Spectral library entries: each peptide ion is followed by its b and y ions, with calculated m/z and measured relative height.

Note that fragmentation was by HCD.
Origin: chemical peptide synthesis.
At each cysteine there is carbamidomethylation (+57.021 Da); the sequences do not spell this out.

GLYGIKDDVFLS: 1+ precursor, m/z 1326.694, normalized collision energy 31
171.113 7 b2
334.176 21 b3
391.198 100 b4
504.282 24 b5
747.404 36 b7
823.420 37 y7
862.430 83 b8
961.499 49 b9
993.525 8 y9
1108.567 29 b10
1221.651 15 b11

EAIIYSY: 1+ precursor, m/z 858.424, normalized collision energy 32
182.081 5 y1
201.087 67 b2
269.113 20 y2
314.171 100 b3
427.255 15 b4
590.318 1 b5

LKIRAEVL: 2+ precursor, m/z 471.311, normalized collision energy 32
132.102 24 y1
231.170 8 y2
242.186 7 b2
355.270 2 b3
356.229 16 b6 2+
405.763 24 b7 2+
414.769 22 y7 2+
511.371 4 b4
582.409 2 b5
587.351 16 y5
700.435 100 y6
711.451 52 b6
810.520 27 b7
828.530 28 y7